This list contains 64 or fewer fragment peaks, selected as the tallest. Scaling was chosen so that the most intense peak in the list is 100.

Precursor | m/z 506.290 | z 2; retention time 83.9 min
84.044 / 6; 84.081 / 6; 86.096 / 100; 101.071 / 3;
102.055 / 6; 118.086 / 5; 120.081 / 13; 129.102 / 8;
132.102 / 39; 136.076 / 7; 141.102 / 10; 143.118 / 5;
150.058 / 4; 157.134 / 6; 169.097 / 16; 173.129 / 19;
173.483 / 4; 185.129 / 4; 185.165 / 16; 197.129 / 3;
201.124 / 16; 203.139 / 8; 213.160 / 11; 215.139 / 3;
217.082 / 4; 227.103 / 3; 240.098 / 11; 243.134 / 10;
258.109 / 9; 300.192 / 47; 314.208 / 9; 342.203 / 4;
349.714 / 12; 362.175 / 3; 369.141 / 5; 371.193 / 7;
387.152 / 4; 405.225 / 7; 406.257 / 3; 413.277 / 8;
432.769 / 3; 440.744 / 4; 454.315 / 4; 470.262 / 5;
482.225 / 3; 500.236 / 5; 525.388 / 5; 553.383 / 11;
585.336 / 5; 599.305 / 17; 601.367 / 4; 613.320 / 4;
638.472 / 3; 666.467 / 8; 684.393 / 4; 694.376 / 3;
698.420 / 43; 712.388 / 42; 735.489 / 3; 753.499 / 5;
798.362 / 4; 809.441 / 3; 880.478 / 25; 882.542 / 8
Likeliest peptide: VLEQELPAL
Confidence: firm, 99%
Molecular formula: C46H78N10O15 | Explained intensity: 64% | Protein: Mitogen-activated protein kinase kinase kinase 6 (MAP3K6, O95382) | Position in protein: 1007-1015 | Precursor neutral mass: 1010.565 Da | Order taken from the database: V1-L2
Peak annotations: {"Imm-E-H2O": 84.044, "Imm-L/I": 86.096, "Imm-Q": 101.071, "Imm-E": 102.055, "y1": 132.102, "internal-PA-CO": 141.102, "internal-PA": 169.097, "y2-H2O": 185.129, "a2": 185.165, "y2": 203.139, "b2": 213.160, "internal-LE-CO": 215.139, "internal-EQ-H2O": 240.098, "internal-LE": 243.134, "internal-EQ": 258.109, "y3": 300.192, "a3": 314.208, "b3": 342.203, "internal-EQE-H2O": 369.141, "internal-LEQ": 371.193, "internal-EQE": 387.152, "y4": 413.277, "b4": 470.262, "internal-LEQE": 500.236, "b5": 599.305, "a6": 684.393, "b6-H2O": 694.376, "b6": 712.388, "b7": 809.441, "b8": 880.478}

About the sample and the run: The sample was prepared from Homo sapiens. Conditions of this sample: run type: fraction series; strain: SK-N-MC expressing HLA-A*02:01; material: cells; health: Ewing sarcoma; treatment: interferon gamma; dose: 100 IU/mL; time: 24 h; extract: HLA class I peptides (bb7.2 immunoprecipitation); fraction: 3. Take into account that no protease digestion was applied to these peptides. Instrument and fragmentation method: Orbitrap Fusion, HCD.